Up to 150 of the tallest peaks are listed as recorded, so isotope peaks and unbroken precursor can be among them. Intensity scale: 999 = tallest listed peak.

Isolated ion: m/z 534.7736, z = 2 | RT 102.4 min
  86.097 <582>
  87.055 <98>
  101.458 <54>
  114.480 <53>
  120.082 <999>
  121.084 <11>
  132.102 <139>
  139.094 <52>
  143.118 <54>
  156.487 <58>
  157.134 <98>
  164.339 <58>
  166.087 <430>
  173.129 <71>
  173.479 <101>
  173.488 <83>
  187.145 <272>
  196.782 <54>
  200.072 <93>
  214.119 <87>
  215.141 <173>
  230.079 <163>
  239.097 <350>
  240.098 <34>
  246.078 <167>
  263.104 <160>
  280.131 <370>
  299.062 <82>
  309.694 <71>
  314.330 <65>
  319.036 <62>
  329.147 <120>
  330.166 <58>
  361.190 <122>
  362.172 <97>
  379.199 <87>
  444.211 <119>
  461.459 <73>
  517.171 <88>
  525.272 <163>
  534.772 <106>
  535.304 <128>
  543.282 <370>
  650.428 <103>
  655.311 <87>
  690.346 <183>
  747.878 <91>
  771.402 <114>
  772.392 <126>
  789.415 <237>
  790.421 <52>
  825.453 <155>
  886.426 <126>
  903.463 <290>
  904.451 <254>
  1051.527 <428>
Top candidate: TLDNVFVNF [very strong]
Mods: none | Elemental formula: C50H73N11O15 | Monoisotopic mass: 1067.5288 Da | Precursor error: +3.6 ppm | Cleavages seen: 7 of 8 | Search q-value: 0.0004 | Protein: ATP-binding cassette sub-family A member 2 (ABCA2, Q9BZC7) | Protein positions: 2352-2360 | Taxon: Homo sapiens | Residues whose order the peaks leave open: T1-L2
Fragment annotation:
166.087 → y1
280.131 → y2
379.199 → y3
215.141 → b2
330.166 → b3
444.211 → b4
543.282 → b5
690.346 → b6
789.415 → b7
903.463 → b8
263.104 → y2-NH3
361.190 → y3-H2O
362.172 → y3-NH3
525.272 → b5-H2O
771.402 → b7-H2O
772.392 → b7-NH3
886.426 → b8-NH3
187.145 → a2
534.772 → prec++
214.119 → int NV
230.079 → int DN
329.147 → int DNV
86.097 → immonium L/I
87.055 → immonium N
120.082 → immonium F
121.084 → immonium F iso1
790.421 → b7 iso1

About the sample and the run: Sample species: Homo sapiens. Conditions of this sample: run type: fraction series; strain: SK-N-MC expressing HLA-A*02:01; material: cells; health: Ewing sarcoma; treatment: untreated; extract: HLA class I peptides (bb7.2 immunoprecipitation); fraction: 5. Protease digestion: not performed. For these measurements the instrument was Orbitrap Fusion.